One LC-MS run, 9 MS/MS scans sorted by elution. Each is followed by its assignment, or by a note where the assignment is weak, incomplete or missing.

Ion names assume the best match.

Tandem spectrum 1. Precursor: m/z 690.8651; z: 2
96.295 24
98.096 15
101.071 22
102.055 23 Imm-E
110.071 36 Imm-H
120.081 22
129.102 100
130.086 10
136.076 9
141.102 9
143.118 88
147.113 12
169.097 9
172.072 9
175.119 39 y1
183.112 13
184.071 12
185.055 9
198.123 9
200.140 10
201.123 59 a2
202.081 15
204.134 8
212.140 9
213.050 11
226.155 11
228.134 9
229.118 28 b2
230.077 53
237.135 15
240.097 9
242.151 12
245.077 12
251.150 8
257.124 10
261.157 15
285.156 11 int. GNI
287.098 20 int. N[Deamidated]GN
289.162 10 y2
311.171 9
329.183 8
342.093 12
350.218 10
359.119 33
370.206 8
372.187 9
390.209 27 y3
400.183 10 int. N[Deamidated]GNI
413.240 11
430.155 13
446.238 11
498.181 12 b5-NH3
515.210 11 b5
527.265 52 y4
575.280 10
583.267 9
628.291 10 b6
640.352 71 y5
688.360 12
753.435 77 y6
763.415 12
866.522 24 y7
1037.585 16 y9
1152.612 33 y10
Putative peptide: VEN[Deamidated]GNIILHTNR (98%)
Backbone bonds with an ion: 9 of 11
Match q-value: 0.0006
Residues the ladder does not order: V1-E2, G4-N5

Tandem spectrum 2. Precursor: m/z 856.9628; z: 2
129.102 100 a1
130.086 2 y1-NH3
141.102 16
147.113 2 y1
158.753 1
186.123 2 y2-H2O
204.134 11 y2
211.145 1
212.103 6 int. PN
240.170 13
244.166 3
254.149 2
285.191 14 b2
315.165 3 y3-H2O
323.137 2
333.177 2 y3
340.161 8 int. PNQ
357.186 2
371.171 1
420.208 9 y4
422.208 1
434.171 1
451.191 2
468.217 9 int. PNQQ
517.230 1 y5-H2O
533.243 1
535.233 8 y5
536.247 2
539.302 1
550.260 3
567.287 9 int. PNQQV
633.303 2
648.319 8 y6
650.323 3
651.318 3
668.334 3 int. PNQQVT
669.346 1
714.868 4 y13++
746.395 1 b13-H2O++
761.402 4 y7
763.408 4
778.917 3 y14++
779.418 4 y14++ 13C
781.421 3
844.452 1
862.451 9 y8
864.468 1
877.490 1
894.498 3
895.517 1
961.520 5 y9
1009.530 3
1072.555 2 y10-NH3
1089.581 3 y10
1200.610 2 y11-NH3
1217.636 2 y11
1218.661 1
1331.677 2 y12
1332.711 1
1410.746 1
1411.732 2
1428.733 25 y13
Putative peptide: [Carbamidomethyl]-VKPNQQVTIIDSEGK (90%)
Backbone bonds with an ion: 14 of 14
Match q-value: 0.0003
Residues the ladder does not order: none

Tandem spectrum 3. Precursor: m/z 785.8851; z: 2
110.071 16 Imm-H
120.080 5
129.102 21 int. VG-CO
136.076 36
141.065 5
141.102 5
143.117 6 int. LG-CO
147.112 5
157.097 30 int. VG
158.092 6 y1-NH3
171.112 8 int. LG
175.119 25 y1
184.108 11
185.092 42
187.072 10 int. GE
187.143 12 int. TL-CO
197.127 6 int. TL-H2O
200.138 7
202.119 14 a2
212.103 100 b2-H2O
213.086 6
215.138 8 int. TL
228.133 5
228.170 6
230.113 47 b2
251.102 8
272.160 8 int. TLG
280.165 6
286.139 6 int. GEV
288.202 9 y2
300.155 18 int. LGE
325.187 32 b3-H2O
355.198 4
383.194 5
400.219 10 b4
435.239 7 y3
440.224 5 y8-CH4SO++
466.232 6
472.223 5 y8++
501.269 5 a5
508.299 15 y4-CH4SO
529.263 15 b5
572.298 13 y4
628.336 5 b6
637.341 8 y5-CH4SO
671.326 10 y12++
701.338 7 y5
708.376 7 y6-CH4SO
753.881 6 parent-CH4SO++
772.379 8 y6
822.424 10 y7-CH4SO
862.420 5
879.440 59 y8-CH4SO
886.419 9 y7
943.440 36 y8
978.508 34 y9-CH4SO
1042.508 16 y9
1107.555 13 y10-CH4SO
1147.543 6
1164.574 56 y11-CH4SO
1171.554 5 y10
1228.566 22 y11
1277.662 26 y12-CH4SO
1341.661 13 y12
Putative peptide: [Carbamidomethyl]-ATLGEVGNAEHM[Oxidation]LR (65%)

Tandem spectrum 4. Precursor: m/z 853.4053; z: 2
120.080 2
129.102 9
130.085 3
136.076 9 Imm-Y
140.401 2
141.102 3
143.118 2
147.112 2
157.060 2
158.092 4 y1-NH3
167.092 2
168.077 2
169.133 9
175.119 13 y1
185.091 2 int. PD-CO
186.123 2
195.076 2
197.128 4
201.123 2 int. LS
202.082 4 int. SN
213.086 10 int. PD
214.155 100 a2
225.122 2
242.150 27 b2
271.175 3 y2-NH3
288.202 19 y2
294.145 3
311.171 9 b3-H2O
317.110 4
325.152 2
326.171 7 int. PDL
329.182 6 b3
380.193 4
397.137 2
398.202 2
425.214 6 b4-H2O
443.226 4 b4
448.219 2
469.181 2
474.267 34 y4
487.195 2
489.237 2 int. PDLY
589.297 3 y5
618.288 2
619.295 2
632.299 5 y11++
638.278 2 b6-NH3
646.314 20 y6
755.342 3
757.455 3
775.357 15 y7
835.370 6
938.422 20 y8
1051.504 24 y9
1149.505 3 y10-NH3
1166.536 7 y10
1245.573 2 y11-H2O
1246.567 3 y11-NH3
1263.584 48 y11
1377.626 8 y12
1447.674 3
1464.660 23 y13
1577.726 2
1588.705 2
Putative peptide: [Carbamidomethyl]-ALSNPDLYEGDGELR (65%)

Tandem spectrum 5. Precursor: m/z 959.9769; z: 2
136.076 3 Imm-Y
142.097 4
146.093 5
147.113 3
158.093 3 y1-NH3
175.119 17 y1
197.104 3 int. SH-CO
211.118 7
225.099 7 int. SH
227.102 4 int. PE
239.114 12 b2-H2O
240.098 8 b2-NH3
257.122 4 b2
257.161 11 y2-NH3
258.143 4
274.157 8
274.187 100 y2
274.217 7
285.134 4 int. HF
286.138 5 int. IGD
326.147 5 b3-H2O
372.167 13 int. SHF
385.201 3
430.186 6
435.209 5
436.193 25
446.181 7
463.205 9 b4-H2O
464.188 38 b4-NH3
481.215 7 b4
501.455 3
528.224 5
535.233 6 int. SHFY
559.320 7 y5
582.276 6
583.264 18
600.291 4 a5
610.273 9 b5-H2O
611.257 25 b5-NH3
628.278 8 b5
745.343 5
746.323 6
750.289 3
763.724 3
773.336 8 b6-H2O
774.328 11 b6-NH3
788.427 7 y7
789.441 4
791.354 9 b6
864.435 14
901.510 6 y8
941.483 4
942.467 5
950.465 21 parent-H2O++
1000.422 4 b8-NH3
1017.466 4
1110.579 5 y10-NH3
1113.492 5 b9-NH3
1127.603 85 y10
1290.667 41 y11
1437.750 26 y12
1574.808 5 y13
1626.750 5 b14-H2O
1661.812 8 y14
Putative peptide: QQSHFYPEITQIGDVR with an M+1 precursor (99%)
Backbone bonds with an ion: 10 of 15
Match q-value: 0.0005
Residues the ladder does not order: P7-E8, T10-Q11, I12-D14

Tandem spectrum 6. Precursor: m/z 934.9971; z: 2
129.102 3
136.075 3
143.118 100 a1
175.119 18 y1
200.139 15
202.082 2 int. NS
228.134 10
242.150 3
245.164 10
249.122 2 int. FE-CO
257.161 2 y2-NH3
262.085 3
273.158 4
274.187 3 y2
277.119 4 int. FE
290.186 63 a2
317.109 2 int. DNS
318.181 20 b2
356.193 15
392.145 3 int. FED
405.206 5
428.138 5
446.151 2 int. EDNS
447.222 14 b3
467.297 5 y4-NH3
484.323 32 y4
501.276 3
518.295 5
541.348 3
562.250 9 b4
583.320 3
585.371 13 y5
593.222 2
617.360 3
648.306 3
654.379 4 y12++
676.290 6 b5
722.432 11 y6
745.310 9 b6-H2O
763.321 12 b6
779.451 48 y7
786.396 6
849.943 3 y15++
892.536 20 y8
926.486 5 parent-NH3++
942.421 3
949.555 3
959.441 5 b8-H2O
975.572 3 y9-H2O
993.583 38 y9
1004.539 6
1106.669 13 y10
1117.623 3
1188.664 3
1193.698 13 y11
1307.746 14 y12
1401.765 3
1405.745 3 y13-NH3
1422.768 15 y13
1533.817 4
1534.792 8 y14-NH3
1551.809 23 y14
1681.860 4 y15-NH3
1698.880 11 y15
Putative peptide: [Carbamidomethyl]-IFEDNSLTIGHTPLVR (85%)
Backbone bonds with an ion: 14 of 15
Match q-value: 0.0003
Residues the ladder does not order: P13-L14

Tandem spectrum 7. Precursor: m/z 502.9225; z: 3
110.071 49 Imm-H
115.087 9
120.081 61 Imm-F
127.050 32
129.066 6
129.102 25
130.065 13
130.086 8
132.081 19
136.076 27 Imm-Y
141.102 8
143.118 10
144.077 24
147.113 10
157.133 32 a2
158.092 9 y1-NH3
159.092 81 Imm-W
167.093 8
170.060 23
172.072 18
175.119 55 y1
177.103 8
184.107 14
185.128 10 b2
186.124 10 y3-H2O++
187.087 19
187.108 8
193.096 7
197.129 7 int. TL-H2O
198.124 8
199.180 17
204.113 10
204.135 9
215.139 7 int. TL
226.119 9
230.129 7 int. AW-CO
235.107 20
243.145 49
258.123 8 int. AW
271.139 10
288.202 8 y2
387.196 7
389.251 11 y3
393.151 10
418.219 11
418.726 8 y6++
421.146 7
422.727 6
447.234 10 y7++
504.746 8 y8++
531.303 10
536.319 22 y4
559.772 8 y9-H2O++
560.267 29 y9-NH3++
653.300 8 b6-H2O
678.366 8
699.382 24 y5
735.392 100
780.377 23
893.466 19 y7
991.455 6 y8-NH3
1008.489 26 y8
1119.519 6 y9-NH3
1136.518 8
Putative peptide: LAWQN[Deamidated]GHYFTLR (90%)
Backbone bonds with an ion: 9 of 11
Residues the ladder does not order: L1-A2, W3-Q4

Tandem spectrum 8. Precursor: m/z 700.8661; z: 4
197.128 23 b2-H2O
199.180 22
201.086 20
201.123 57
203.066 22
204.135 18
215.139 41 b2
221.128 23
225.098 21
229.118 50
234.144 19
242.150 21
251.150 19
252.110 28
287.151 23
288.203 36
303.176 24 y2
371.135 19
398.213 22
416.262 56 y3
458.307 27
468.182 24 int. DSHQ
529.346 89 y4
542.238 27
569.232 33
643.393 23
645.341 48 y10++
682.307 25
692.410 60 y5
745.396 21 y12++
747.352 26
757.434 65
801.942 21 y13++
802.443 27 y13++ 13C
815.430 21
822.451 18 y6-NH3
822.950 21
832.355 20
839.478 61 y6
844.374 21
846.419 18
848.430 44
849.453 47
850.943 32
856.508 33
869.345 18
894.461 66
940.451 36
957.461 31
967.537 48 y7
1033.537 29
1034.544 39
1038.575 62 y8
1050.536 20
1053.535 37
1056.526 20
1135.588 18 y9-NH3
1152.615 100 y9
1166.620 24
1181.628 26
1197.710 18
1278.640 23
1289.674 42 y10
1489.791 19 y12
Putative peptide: ITDSHQWNTLLSLHNAQFYLLQR with an M+2 precursor (98%)
Backbone bonds with an ion: 12 of 22
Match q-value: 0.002
Residues the ladder does not order: I1-T2, D3-L10, S12-L13, Q22-R23

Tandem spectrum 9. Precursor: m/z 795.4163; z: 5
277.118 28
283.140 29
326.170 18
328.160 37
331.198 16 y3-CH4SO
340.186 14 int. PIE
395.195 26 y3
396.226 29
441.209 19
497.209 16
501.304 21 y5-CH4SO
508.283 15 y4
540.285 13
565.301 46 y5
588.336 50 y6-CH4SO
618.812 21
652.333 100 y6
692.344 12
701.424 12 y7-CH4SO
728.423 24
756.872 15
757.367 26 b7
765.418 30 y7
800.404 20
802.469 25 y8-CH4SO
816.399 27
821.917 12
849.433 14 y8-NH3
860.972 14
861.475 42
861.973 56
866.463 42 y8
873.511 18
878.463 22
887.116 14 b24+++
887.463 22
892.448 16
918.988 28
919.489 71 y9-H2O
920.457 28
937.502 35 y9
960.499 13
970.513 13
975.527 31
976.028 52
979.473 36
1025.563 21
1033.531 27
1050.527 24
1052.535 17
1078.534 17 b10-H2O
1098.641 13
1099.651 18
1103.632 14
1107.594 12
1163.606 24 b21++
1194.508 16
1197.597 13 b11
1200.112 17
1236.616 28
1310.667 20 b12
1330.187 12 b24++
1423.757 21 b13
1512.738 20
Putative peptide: LFSTGNHPIETLLPLYHLHAAGFEFEVATISGLM[Oxidation]TK with an M+2 precursor (90%)
Backbone bonds with an ion: 13 of 35
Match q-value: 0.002
Residues the ladder does not order: L1-H7, P8-T11, P14-A21, G22-E24, F25-V27, M34-K36

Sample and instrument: Sample from Escherichia coli. Proteins were cut into peptides with trypsin. Instrument: Q Exactive (fragmentation by HCD).